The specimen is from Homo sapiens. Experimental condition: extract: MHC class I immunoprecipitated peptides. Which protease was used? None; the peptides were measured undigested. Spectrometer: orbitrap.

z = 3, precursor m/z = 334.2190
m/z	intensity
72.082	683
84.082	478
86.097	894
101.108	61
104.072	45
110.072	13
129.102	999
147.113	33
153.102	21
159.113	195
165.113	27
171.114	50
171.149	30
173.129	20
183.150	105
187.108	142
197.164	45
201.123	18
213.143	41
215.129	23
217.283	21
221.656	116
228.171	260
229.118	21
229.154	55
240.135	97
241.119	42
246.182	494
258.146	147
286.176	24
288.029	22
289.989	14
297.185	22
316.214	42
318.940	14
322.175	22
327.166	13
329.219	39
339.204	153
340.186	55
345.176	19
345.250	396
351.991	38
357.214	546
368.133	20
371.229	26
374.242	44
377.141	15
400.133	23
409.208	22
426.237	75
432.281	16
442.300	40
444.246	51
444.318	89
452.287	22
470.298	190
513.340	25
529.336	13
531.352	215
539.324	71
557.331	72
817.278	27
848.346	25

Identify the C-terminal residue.
V (valine).

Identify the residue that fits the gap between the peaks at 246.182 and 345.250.
Gap 99.068: valine (V), residue mass 99.068.

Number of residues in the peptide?
The peptide has 9 residues.

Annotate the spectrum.
y2 +KV at 246.182 | y3 +V at 345.250 | y3^2+ at 173.129 | y4 +V at 444.318 | y5 +S at 531.352 | b2 +KE at 258.146 | b3 +V at 357.214 | b4 +I at 470.298 | b5 +S at 557.331 | y2-18 at 228.171 | y2-17 at 229.154 | y5-18 at 513.340 | b2-18 at 240.135 | b2-17 at 241.119 | b3-18 at 339.204 | b3-17 at 340.186 | b4-18 at 452.287 | b5-18 at 539.324 | a1 at 101.108 | a3 at 329.219 | a4 at 442.300 | a5 at 529.336 | int SV-28 at 159.113 | int SV at 187.108 | int IS at 201.123 | int EV at 229.118 | int SVV at 286.176 | Imm-V at 72.082 | Imm-K-17 at 84.082 | Imm-L/I at 86.097

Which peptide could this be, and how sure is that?
KEVISVVKV
Match probability: 99%
Other possibilities: none close

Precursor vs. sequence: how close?
The expected m/z is 334.2182, making the error +2.3 ppm.

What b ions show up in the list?
b2, b3, b4 and b5.

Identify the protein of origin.
Transcription factor IIIB 90 kDa subunit (BRF1, Q92994), residues 247 to 255.